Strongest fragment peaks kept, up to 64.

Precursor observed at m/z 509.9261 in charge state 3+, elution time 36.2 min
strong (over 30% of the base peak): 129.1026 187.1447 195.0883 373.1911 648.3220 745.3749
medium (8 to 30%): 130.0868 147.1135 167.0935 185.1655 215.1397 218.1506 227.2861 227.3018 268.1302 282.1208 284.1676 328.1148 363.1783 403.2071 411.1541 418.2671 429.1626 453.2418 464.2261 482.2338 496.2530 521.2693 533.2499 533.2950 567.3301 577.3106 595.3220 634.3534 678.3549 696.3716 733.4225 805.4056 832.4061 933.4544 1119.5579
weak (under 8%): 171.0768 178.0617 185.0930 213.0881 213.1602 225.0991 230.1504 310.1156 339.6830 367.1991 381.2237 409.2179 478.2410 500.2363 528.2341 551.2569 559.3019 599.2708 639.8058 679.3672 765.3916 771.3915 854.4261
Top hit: TIGHSVTSPDDTVAK
How sure: high, 99%
Could also be: none
PTMs: none | Formula: C64H106N18O25 | Backbone bonds with an ion: 11 of 14 | Measured neutral mass: 1526.756 Da | Order not shown by the fragments: T1-I2, G3-H4, T12-V13
Ions assigned: a(2) 187.1447, y(1)-H2O 129.1026, y(7) 2+ 373.1911, y(7) 745.3749, y(6) 648.3220, internal-GH 195.0883, y(8) 832.4061, y(2) 218.1506, y(1) 147.1135, b(7)-H2O 678.3549, y(5) 533.2950, b(6)-H2O 577.3106, internal-PDD 328.1148, b(2) 215.1397, b(6) 595.3220, y(1)-NH3 130.0868, internal-PDDT 429.1626, y(9) 933.4544, internal-GH-CO 167.0935, y(11) 1119.5579, b(5) 496.2530, b(7) 696.3716, internal-GHS 282.1208, y(4) 418.2671, a(6) 567.3301, internal-PD 213.0881, internal-PDDTV 528.2341, b(4) 409.2179, internal-SP 185.0930, b(5)-H2O 478.2410, a(4) 381.2237, b(8)-H2O 765.3916, internal-HS 225.0991, b(7)-H2O 2+ 339.6830, internal-PDDTVA 599.2708

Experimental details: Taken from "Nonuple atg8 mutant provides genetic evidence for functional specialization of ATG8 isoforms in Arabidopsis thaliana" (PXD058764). The biological source of the sample is Arabidopsis thaliana. Recorded for this sample: strain: Col-0; material: seedlings, 7-day-old; extract: streptavidin pull-down of biotinylated proteins, on-bead trypsin digest. Proteins were digested with trypsin. Fragment spectra were generated by HCD and measured on Orbitrap Exploris 480.